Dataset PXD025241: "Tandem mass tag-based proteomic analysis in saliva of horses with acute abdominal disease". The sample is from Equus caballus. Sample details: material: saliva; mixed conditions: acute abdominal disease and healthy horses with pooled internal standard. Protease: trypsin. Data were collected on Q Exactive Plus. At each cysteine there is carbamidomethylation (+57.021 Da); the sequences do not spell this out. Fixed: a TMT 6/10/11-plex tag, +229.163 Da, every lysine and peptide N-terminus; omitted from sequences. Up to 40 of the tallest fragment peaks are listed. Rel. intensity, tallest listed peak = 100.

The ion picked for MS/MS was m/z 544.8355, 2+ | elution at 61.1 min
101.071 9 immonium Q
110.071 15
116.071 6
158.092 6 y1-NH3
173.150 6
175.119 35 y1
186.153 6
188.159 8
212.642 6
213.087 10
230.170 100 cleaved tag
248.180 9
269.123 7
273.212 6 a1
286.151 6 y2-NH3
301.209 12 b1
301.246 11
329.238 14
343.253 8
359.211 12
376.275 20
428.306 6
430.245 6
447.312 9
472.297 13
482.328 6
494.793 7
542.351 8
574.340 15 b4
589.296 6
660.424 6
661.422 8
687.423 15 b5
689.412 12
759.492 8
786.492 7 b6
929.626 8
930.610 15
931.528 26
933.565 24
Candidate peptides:
1. AVSSLVQR (prob. 0.99)
Elemental formula: C44[13C]4H86N13[15N]O14
Monoisotopic mass: 1087.6552 Da
Precursor error: +1.1 ppm
Explained intensity: 41%
Bonds covered: 5 of 7
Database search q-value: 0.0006
Observed mass: 1087.656 Da
Residues whose order the peaks leave open: V2-S4